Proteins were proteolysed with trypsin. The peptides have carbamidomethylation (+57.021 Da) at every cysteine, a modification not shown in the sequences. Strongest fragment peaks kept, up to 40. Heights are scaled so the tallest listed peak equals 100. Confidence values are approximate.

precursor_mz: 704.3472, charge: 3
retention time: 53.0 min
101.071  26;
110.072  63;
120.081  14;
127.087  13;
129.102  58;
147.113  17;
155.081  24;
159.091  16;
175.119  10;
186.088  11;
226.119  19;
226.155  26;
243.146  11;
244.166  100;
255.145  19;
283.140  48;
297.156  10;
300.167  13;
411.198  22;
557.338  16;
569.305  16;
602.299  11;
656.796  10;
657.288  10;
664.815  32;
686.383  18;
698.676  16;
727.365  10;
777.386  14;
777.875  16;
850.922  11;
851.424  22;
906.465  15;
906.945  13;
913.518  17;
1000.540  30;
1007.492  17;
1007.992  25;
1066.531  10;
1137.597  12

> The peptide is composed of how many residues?
It contains 18 residues.

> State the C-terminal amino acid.
Lysine, symbol K.

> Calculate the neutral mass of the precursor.
It is 2110.020 Da, since (m/z − 1.00728) × 3 gives that value.

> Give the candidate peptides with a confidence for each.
{"PGQQFTWEHSNLEANKPK": "99%"}

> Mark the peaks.
244.166: y2
110.072: H immonium
129.102: y1-18
283.140: b3
1000.540: y9
226.155: y2-18
101.071: Q immonium
1007.992: y17(2+) M+1
155.081: b2
411.198: b4
851.424: y14(2+) M+1
255.145: a3
686.383: y6
1007.492: y17(2+)
913.518: y8
147.113: y1
159.091: W immonium
569.305: y10(2+)
557.338: y5
698.676: precursor-17(3+)
120.081: F immonium
777.386: y13(2+)
127.087: a2
1137.597: y10
186.088: int GQ
850.922: y14(2+)
243.146: int NK